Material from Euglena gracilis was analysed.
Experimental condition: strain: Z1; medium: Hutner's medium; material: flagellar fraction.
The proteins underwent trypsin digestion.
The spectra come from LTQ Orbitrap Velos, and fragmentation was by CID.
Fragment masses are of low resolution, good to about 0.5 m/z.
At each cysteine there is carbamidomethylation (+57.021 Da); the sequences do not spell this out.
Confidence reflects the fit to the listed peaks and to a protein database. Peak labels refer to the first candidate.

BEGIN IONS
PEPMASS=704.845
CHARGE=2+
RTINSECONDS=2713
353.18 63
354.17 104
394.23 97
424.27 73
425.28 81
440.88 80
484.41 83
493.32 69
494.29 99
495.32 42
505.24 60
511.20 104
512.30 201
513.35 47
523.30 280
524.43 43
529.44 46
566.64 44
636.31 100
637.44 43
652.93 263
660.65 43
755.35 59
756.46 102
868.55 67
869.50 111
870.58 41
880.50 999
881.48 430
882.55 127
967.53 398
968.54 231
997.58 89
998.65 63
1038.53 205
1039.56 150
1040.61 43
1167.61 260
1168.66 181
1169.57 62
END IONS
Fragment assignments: 394.23 [y3] | 523.30 [y4] | 636.31 [y5] | 880.50 [y7] | 440.88 [y7++] | 967.53 [y8] | 484.41 [y8++] | 1038.53 [y9] | 1167.61 [y10] | 529.44 [b5] | 505.24 [y4-H2O] | 353.18 [b3-H2O] | 354.17 [b3-NH3] | 424.27 [b4-H2O] | 425.28 [b4-NH3] | 512.30 [b5-NH3] | 755.35 [b7-H2O] | 756.46 [b7-NH3] | 868.55 [b8-H2O] | 869.50 [b8-NH3] | 997.58 [b9-H2O] | 513.35 [b5-NH3 iso1] | 524.43 [y4 iso1] | 637.44 [y5 iso1] | 870.58 [b8-NH3 iso1] | 881.48 [y7 iso1] | 968.54 [y8 iso1] | 1039.56 [y9 iso1] | 1168.66 [y10 iso1]
Top hit: QLEASPFIESCK
Confidence: high
Molecular formula: C61H97N15O21S | Calculated mass: 1407.6704 Da | Matched intensity: 83% | Backbone bonds with an ion: 7 of 11 | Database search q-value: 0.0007 | Observed mass: 1407.675 Da | Order not shown by the fragments: Q1-L2, P6-F7, S10-K12